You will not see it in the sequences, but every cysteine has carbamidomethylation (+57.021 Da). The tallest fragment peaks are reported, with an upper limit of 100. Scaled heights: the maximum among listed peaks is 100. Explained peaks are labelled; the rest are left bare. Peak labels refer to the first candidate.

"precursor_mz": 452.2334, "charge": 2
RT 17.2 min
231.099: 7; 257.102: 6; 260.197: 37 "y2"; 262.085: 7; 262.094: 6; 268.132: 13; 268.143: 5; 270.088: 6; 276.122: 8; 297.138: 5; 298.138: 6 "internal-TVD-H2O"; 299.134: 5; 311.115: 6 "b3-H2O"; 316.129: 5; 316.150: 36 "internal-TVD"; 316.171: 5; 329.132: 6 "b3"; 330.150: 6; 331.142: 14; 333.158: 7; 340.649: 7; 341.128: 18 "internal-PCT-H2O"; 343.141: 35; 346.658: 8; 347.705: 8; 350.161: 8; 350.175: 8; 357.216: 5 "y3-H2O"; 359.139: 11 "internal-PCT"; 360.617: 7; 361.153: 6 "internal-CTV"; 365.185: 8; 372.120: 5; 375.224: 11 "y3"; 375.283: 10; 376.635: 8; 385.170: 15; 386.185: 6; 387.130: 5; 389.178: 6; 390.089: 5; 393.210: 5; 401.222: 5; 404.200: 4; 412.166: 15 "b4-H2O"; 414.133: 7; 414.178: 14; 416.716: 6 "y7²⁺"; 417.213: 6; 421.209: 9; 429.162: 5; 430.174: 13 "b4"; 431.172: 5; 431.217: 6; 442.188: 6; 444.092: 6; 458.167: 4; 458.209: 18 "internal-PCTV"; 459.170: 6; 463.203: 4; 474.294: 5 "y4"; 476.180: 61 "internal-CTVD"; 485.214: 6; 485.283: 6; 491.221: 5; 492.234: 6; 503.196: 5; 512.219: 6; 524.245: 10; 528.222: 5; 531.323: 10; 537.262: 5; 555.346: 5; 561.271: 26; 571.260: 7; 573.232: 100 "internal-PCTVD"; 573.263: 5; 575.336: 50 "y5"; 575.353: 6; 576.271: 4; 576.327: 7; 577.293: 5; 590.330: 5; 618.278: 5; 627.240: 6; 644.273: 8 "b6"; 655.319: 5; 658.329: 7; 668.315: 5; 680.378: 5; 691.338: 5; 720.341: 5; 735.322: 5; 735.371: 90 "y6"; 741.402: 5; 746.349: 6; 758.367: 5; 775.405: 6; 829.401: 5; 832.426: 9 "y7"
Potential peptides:
* APCTVDIK | 99%
Modified residues: only the fixed ones; Calculated mass: 902.4532 Da; Intensity explained: 48%; Cleavages seen: 6 of 7; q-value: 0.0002; Source protein: Beta-2-glycoprotein 1 (LOC116043043, A0A8C9YAD3); Protein positions: 264-271; Precursor neutral mass: 902.452 Da

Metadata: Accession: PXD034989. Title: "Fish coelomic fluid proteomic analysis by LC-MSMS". The peptides come from proteins digested with trypsin. Data were collected on timsTOF Pro.